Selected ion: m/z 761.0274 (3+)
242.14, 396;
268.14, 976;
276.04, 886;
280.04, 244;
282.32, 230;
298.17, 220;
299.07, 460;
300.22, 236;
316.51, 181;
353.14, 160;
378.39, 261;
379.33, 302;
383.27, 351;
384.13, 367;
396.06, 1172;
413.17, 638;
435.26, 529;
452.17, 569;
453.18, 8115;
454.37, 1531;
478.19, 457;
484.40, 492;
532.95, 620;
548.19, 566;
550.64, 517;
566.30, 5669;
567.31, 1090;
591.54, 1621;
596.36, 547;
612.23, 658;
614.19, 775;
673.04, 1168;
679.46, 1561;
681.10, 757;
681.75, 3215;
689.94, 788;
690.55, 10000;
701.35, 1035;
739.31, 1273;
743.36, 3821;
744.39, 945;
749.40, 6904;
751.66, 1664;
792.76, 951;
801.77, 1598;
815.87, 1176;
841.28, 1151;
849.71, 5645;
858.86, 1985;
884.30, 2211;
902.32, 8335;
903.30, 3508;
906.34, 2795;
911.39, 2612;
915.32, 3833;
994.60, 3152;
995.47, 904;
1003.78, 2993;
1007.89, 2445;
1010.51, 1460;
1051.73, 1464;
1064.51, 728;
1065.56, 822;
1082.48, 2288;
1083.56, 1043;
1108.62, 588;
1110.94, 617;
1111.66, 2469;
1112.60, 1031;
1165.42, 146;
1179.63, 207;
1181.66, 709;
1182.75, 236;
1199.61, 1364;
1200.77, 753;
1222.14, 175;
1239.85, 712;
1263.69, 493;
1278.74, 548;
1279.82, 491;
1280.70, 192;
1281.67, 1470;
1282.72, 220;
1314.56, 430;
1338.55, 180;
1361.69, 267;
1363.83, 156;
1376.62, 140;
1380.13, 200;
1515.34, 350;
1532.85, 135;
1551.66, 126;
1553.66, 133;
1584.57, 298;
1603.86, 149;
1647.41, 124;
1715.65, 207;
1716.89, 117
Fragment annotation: 268.14 -> y2, 396.06 -> y3, 453.18 -> y4, 566.30 -> y5, 679.46 -> y6, 484.40 -> y9++, 1082.48 -> y10, 1181.66 -> y11, 690.55 -> y13++, 815.87 -> y15++, 1003.78 -> y19++, 276.04 -> b2, 478.19 -> b4, 739.31 -> b7, 902.32 -> b8, 550.64 -> b10++, 1199.61 -> b11, 1314.56 -> b12, 701.35 -> b13++, 801.77 -> b15++, 1715.65 -> b16, 915.32 -> b17++, 1007.89 -> b19++, 435.26 -> y4-H2O, 1064.51 -> y10-H2O, 1361.69 -> y13-H2O, 994.60 -> y19-H2O++, 548.19 -> b5-NH3, 884.30 -> b8-H2O, 1584.57 -> b15-H2O, 792.76 -> b15-H2O++, 591.54 -> y11++ or b11-H2O++, 749.40 -> b14-H2O++ or y7-NH3, 858.86 -> y16++ or b16++, 906.34 -> b17-H2O++ or b17-NH3++, 454.37 -> y4 M+1, 567.31 -> y5 M+1, 903.30 -> b8 M+1, 1083.56 -> y10 M+1, 1182.75 -> y11 M+1, 1200.77 -> b11 M+1
ID: FQSDSSSYPTVDSNSLLGQSR(+6) (confidence 99%)
PTMs: a heavy SILAC label on R21; Formula: C89[13C]6H147N27O38; Theoretical neutral mass: 2280.0602 Da; Precursor mass error: +0.1 ppm; Bond coverage: 14 of 20; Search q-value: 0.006; Taxon: Homo sapiens; Measured neutral mass: 2280.060 Da; Stretches of unproven order: F1-Q2, S3-D4, P9-T10, N14-S15, S20-R21

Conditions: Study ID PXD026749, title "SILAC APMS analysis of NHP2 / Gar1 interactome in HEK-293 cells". Material from Homo sapiens was analysed. Experimental condition: strain: HEK293 Flp-In T-REx; material: GFP-Trap immunoprecipitate from whole-cell extract; treatment: doxycycline induction of GFP-tagged bait; time: 3 h induction; extract: SDS-PAGE gel slices, in-gel trypsin digest; mixed silac conditions: parental control cells (light), GFP-NHP2 (medium), GFP-GAR1 (heavy). Digestion was done with trypsin. Measured on LTQ Orbitrap Elite. Low-resolution MS/MS; allow 0.5 m/z on fragment masses.